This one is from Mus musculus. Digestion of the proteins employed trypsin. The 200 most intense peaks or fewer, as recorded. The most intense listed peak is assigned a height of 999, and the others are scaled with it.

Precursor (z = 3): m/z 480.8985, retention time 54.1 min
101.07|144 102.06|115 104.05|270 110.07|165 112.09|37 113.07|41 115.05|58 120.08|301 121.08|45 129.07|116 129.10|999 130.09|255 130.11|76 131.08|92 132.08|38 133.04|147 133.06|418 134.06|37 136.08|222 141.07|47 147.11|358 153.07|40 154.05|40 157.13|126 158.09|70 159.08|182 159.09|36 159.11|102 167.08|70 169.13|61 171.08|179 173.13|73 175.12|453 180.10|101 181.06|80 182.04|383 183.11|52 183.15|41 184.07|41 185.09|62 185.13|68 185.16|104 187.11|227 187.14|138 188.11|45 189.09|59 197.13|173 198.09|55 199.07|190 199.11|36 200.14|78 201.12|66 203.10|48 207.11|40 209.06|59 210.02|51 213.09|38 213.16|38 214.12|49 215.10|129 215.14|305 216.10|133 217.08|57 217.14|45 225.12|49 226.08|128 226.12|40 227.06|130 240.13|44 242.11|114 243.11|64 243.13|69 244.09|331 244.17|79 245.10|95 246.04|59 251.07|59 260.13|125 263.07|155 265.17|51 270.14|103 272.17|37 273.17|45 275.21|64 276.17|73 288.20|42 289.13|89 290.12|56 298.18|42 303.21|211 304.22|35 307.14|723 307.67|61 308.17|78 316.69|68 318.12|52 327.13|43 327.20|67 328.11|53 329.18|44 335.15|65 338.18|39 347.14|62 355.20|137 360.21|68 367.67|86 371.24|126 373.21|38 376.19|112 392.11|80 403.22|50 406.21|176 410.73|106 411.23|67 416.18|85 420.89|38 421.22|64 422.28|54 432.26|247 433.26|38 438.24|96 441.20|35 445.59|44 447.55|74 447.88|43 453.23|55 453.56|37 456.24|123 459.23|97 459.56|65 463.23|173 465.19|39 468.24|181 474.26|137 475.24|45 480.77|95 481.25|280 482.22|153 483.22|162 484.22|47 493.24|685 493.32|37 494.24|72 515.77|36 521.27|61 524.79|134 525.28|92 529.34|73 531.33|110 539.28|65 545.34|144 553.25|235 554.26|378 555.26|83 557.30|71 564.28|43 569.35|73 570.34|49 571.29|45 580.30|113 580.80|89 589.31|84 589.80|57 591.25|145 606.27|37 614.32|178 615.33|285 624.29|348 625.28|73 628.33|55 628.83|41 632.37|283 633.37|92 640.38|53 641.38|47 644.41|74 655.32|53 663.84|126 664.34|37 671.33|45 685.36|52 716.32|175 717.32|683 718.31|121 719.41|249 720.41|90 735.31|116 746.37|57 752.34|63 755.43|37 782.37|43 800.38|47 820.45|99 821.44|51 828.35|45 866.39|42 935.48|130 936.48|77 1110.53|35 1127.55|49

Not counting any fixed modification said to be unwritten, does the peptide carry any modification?
Yes, the peptide has carbamidomethylation on C12.

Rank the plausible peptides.
TGTLTTNQMSVC(cam)K (confident, 99%)

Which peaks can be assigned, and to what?
101.07 [immonium Q], 104.05 [immonium M], 129.10 [y1-18], 130.09 [y1-17], 130.11 [y1-18 iso1], 131.08 [a2], 133.04 [immonium C(cam)], 141.07 [b2-18], 147.11 [y1], 159.08 [b2], 242.11 [b3-18], 260.13 [b3], 289.13 [y2-18], 290.12 [y2-17], 307.14 [y2], 347.14 [int. QMS], 355.20 [b4-18], 367.67 [y6-18^2+], 373.21 [b4], 406.21 [y3], 456.24 [b5-18], 484.22 [y8^2+], 493.24 [y4], 494.24 [y4 iso1], 557.30 [b6-18], 606.27 [y5-18], 624.29 [y5], 671.33 [b7-18], 752.34 [y6], 800.38 [b8-17], 866.39 [y7]

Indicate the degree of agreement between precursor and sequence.
Calc. m/z 480.8989, error -0.8 ppm.